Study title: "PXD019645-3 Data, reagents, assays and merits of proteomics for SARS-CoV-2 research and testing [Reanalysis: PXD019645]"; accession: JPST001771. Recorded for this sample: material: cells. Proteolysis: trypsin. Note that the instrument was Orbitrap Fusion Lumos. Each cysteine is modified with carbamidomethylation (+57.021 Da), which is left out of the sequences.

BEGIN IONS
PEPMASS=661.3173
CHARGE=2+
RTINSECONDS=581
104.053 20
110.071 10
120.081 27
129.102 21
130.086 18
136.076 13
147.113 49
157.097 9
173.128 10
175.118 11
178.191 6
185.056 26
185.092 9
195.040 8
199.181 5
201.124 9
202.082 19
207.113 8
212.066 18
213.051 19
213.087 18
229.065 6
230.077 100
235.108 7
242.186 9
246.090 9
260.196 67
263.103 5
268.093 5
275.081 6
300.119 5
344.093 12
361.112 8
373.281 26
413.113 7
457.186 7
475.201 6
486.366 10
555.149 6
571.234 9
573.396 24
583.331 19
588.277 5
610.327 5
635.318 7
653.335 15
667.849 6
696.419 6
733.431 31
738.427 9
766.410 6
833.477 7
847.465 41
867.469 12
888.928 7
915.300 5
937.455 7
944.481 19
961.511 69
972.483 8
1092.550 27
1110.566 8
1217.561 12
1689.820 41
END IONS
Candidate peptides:
#1 DNMNNCSLILK, 99%
PTMs: only the fixed ones; Formula: C53H92N16O19S2; Matched intensity: 61%; Bonds covered: 9 of 10; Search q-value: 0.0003; Order not shown by the fragments: D1-N2
Fragment matches: 147.113 -> y1, 260.196 -> y2, 373.281 -> y3, 486.366 -> y4, 573.396 -> y5, 733.431 -> y6, 847.465 -> y7, 961.511 -> y8, 1092.550 -> y9, 230.077 -> b2, 129.102 -> y1-H2O, 130.086 -> y1-NH3, 242.186 -> y2-H2O, 944.481 -> y8-NH3, 212.066 -> b2-H2O, 213.051 -> b2-NH3, 344.093 -> b3-NH3, 202.082 -> a2, 173.128 -> internal SL-CO, 201.124 -> internal SL, 246.090 -> internal NM, 275.081 -> internal NC, 104.053 -> imm. M